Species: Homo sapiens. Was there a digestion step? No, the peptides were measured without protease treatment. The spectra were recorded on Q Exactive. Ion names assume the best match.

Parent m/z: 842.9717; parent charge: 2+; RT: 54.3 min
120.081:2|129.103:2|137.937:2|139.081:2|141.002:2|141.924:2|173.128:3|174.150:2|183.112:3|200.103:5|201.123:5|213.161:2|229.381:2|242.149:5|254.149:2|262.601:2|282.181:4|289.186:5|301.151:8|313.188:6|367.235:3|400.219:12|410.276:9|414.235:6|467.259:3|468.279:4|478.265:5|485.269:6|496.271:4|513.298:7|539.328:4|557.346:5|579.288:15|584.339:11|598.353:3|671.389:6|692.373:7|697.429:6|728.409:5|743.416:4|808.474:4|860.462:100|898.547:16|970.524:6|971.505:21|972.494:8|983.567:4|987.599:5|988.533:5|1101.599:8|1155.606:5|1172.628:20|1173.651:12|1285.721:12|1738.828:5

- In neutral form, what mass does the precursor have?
  The neutral mass is 1683.929 Da, from (m/z − 1.00728) × 2.

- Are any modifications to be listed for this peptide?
  Negative.

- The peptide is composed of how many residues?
  17 residues in total.

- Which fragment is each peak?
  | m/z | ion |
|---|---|
| 120.081 | imm. F |
| 173.128 | a2 |
| 183.112 | b2-H2O |
| 200.103 | int(AQ) |
| 201.123 | b2 |
| 242.149 | int(QI) |
| 254.149 | b3-H2O |
| 282.181 | int(PAL) |
| 301.151 | int(TAQ) |
| 313.188 | int(AQI) |
| 400.219 | b4 |
| 410.276 | int(PALK) |
| 414.235 | int(TAQI) |
| 496.271 | b5-NH3 |
| 513.298 | b5 |
| 557.346 | int(PALKF) |
| 579.288 | y6 |
| 584.339 | b6 |
| 671.389 | int(PALKFN) |
| 692.373 | y7 |
| 697.429 | b7 |
| 860.462 | y9 |
| 971.505 | y10-NH3 |
| 988.533 | y10 |
| 1101.599 | y11 |
| 1155.606 | y12-NH3 |
| 1172.628 | y12 |
| 1285.721 | y13 |

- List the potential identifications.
  VTAQIALQPALKFNGGG
Confidence: confident, 99%

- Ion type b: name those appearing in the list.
  b2, b4, b5, b6 and b7.

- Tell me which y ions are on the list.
  y6, y7, y9, y10, y11, y12 and y13.